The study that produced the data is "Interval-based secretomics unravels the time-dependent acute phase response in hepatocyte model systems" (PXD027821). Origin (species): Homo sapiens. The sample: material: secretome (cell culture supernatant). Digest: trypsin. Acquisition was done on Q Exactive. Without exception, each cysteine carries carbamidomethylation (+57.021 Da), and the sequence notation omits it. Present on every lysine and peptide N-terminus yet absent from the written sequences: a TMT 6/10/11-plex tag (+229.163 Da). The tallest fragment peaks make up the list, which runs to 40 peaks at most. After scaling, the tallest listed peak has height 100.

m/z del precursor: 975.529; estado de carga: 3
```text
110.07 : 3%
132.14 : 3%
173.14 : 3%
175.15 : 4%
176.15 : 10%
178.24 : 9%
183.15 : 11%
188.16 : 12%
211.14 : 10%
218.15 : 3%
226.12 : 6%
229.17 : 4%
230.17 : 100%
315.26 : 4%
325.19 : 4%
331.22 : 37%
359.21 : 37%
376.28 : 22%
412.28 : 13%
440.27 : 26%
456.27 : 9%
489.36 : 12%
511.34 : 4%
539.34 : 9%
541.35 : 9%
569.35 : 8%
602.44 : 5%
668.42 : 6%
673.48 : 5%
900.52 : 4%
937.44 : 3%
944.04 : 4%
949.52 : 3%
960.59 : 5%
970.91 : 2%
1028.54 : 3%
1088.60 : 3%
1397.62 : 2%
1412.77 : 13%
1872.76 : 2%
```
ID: EPIVGSTDYGKDEDSAEALLK, 99%
Mods: only the fixed ones
Elemental formula: C120[13C]12H213N26[15N]3O44
Calculated monoisotopic mass: 2923.5635 Da
Matched intensity: 60%
Cleavages seen: 10 of 20
Protein match: Spectrin alpha chain, non-erythrocytic 1 (SPTAN1, Q13813)
Peak identities: 376.28 (y1), 489.36 (y2), 602.44 (y3), 673.48 (y4), 960.59 (y7), 359.21 (b1), 456.27 (b2), 569.35 (b3), 668.42 (b4), 1028.54 (b8), 331.22 (a1), 541.35 (a3), 230.17 (intact tag)